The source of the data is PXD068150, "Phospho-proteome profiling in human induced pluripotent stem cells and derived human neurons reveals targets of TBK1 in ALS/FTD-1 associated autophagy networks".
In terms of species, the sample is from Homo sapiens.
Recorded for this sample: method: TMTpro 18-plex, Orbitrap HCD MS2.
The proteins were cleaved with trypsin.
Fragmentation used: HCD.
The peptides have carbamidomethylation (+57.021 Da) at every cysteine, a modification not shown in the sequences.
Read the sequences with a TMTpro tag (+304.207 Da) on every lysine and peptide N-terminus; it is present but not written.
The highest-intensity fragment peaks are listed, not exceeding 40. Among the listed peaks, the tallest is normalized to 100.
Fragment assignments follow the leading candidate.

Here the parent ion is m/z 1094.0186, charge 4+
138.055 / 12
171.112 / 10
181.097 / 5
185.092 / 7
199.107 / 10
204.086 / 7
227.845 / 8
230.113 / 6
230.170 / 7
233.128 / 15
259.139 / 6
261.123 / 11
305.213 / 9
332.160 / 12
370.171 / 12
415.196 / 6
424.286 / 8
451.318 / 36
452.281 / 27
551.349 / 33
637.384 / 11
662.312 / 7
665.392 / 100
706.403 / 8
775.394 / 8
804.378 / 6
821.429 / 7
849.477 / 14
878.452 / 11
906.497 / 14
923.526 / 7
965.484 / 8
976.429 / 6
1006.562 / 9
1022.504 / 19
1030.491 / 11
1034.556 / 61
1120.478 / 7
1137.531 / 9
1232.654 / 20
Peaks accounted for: 451.318 (y1) | 637.384 (y3) | 804.378 (y4) | 976.429 (y6) | 1120.478 (y8) | 452.281 (b1) | 551.349 (b2) | 665.392 (b3) | 849.477 (b5) | 906.497 (b6) | 1034.556 (b7) | 1232.654 (b9) | 706.403 (y4-H3PO4) | 821.429 (y5-H3PO4) | 878.452 (y6-H3PO4) | 965.484 (y7-H3PO4) | 1022.504 (y8-H3PO4) | 1137.531 (y9-H3PO4) | 424.286 (a1) | 1006.562 (a7) | 171.112 (internal PT-CO) | 181.097 (internal PT-H2O) | 185.092 (internal PS) | 199.107 (internal PT) | 230.113 (internal TQ) | 233.128 (internal PY-CO) | 261.123 (internal PY) | 332.160 (internal PYA) | 370.171 (internal PSGQ) | 662.312 (internal PYATTQ) | 305.213 (tag ion)
Ranked matches:
1. FVNPSGQPTPYATTQLIQSNLSNNM[Oxidation]NN[Deamidated]GSGDS[Phospho]GEK, probability 85%
Molecular formula: C169[13C]14H289N46[15N]4O69PS; Monoisotopic mass: 4372.0452 Da; Bonds covered: 12 of 34; Source protein: Roundabout homolog 1 (ROBO1, Q9Y6N7); Species: Homo sapiens; Order not fixed by the main ion series: P4-S5, P8-T9, P10-N27, G28-S29, G30-D31, G33-E34